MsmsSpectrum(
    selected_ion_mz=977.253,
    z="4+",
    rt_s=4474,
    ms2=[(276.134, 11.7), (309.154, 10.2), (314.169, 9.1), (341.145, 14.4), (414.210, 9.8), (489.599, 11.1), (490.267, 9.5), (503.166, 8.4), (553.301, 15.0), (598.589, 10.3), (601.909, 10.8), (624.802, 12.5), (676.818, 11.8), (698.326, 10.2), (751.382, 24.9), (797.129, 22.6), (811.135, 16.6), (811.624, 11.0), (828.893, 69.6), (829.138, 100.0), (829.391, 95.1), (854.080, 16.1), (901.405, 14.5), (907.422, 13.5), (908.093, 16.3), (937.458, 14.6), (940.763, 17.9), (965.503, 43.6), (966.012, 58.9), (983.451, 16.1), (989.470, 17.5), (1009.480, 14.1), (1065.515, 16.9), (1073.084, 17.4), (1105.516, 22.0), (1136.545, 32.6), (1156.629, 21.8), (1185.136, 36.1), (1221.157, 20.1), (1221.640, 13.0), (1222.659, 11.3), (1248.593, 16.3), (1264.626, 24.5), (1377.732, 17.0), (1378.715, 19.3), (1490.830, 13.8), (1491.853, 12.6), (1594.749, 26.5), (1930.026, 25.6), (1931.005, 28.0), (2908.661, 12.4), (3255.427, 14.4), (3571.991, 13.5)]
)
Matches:
- SGSVGSQERVFNFAAGPATLPENVLLKAQADLYNWR	90%
Mods: none | Chemical formula: C175H269N49O53 | Calculated mass: 3904.9860 Da | Intensity explained: 38% | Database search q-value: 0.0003 | Order taken from the database: S1-N12, P17-L20, P21-V24, A30-D31, L32-R36
Peak assignments:
341.145 → PEN internal
414.210 → QER internal
553.301 → PENVL internal
624.802 → b(12)(2+)
698.326 → b(13)(2+)
751.382 → y(5)
937.458 → y(7)
965.503 → y(16)(2+)
966.012 → y(16)(2+) iso1
1065.515 → y(8)
1136.545 → y(9)
1156.629 → y(20)(2+)
1185.136 → y(21)(2+)
1248.593 → b(12)
1264.626 → y(10)
1377.732 → y(11)
1490.830 → y(12)
1594.749 → b(16)
1930.026 → y(16)

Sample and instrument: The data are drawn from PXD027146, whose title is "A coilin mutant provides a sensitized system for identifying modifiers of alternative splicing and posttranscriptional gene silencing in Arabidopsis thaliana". Organism of origin: Arabidopsis thaliana. The proteins were cleaved with trypsin. Fragment spectra were generated by HCD and measured on Q Exactive.